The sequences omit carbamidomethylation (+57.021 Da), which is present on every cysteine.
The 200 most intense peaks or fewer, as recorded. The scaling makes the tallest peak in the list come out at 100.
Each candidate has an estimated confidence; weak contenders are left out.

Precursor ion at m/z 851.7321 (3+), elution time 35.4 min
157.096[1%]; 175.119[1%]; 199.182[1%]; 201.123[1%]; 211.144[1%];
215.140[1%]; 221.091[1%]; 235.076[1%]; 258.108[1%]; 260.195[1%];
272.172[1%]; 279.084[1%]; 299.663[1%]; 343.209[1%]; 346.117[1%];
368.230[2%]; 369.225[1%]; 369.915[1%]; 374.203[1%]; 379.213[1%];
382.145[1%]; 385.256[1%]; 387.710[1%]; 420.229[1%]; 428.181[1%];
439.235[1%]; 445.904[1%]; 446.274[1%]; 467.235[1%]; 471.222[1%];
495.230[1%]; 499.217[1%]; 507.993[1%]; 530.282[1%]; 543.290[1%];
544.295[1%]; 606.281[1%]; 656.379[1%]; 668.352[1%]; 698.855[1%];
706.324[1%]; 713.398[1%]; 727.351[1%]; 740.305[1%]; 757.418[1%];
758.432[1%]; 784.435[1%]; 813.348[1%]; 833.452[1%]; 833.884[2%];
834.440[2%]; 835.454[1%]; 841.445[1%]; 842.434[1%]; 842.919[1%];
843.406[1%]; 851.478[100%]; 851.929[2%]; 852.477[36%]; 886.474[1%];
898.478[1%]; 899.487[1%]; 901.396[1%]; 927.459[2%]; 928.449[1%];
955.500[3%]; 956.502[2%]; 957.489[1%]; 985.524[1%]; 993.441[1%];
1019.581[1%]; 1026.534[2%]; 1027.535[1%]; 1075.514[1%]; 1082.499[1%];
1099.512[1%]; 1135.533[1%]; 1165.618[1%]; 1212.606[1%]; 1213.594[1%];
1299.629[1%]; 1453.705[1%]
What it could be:
#1 SM[+15.9949]FLQM[+15.9949]GTTAGPSGEAGGGAGLAEAPR (99%)
Mods: oxidation on M2 and oxidation on M6
Molecular formula: C105H169N31O39S2
Monoisotopic mass: 2552.1635 Da
Explained intensity: 12%
Protein: Neurabin-2 (PPP1R9B, Q96SB3)
Taxon: Homo sapiens
Order not fixed by the main ion series: S1-M2, Q5-A10, G14-E15, A23-E24
Peaks accounted for: 175.119 y1, 235.076 b2, 258.108 int. GEA, 272.172 y2, 343.209 y3, 382.145 b3, 467.235 a4, 495.230 b4, 499.217 int. PSGEAG, 543.290 y5, 544.295 y5 isotope, 656.379 y6, 698.855 y16 2+, 706.324 b6-CH4SO, 713.398 y7, 727.351 y17 2+, 784.435 y8, 841.445 y9, 898.478 y10, 899.487 y10 isotope, 955.500 y11, 956.502 y11 isotope, 1026.534 y12, 1027.535 y12 isotope, 1212.606 y14, 1299.629 y15, 1453.705 y17

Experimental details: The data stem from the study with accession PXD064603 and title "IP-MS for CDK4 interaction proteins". The specimen is from Homo sapiens. Experimental condition: strain: HEK-293T; material: cells; genotype: Flag empty vector; treatment: anti-Flag immunoprecipitation; time: 48 h after transfection; extract: Flag M2-agarose pull-down, SDS-PAGE. Proteins were cut into peptides with trypsin. Setup: Orbitrap Fusion Lumos, HCD.